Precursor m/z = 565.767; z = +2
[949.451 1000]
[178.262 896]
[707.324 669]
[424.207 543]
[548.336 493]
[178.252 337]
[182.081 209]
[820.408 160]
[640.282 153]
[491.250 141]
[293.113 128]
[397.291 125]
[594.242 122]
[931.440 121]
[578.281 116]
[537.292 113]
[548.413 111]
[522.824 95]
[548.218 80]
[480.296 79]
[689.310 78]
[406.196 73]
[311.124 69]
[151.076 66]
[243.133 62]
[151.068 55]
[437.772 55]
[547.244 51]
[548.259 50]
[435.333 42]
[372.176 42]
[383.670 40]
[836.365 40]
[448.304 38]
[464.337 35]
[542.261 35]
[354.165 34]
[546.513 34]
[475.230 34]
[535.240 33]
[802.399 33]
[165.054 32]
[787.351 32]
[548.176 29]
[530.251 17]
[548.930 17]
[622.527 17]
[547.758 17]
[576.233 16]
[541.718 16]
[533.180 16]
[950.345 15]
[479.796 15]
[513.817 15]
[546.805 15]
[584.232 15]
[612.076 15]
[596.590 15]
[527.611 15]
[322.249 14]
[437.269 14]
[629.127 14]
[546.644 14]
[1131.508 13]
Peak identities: 182.081: y1; 311.124: y2; 424.207: y3; 640.282: y5; 787.351: y6; 491.250: b4; 578.281: b5; 707.324: b6; 820.408: b7; 949.451: b8; 293.113: y2-18; 406.196: y3-18; 535.240: y4-18; 689.310: b6-18; 802.399: b7-18; 931.440: b8-18; 243.133: internal EL; 354.165: internal ELE-18; 372.176: internal ELE
Candidates, best first:
  LTEFSELEY (98%)
Modified residues: none
Calculated mass: 1129.5179 Da
Bond coverage: 6 of 8
Protein: Reticulon-4 (RTN4, Q9NQC3)
Protein positions: 289-297
Organism: Homo sapiens
Precursor neutral mass: 1129.519 Da
Residues whose order the peaks leave open: L1-E3

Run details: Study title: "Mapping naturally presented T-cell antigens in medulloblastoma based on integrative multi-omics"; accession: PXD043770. The sample comes from Homo sapiens. Experimental condition: material: brain tumor tissue; clinical group: medulloblastoma; extract: HLA class I immunoprecipitation (W6/32). The samples were not digested with a protease. MS instrument: Orbitrap Fusion Lumos | fragmentation: CID.